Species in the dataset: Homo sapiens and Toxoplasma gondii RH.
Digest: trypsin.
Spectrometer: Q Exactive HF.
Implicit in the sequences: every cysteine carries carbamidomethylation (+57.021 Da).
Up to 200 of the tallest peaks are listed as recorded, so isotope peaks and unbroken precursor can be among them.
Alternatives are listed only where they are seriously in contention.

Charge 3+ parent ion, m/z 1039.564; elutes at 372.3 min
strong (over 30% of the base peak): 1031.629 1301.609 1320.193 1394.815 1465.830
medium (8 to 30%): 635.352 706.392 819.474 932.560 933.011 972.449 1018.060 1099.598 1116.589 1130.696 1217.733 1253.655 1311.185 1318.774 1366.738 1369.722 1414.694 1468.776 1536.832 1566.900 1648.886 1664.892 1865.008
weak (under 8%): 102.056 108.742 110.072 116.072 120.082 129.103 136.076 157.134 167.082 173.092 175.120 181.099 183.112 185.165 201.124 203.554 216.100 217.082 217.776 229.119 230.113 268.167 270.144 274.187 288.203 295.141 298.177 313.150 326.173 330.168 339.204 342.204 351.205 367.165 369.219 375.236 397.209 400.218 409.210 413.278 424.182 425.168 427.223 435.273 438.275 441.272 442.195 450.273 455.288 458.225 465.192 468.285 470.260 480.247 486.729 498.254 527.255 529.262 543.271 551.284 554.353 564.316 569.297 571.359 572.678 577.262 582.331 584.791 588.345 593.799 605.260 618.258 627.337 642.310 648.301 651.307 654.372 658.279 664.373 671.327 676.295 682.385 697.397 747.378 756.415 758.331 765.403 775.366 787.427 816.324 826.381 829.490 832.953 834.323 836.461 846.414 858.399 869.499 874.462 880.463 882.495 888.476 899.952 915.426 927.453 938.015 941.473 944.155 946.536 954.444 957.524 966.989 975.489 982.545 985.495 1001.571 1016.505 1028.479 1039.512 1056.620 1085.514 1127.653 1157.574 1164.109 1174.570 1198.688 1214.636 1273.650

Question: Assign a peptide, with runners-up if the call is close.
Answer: VLVELSDLQDKEVGDGTTSVVLLAAEFLR
Confidence: high, 99%
Could also be: -

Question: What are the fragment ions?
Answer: 175.120 is y_1, 288.203 is y_2, 435.273 is y_3, 564.316 is y_4, 635.352 is y_5, 706.392 is y_6, 819.474 is y_7, 932.560 is y_8, 1031.629 is y_9, 1130.696 is y_10, 1217.733 is y_11, 1318.774 is y_12, 1648.886 is y_16, 441.272 is b_4, 554.353 is b_5, 756.415 is b_7, 869.499 is b_8, 1369.722 is b_12, 899.952 is b_17^2+, 787.427 is y_15-18^2+, 1273.650 is y_24-17^2+, 941.473 is b_18-18^2+, 985.495 is b_19-17^2+, 185.165 is a_2, 413.278 is a_4, 330.168 is int. ELS, 342.204 is int. LVE, 455.288 is int. LVEL, 102.056 is immonium E, 120.082 is immonium F

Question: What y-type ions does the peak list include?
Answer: y1, y2, y3, y4, y5, y6, y7, y8, y9, y10, y11, y12 and y16.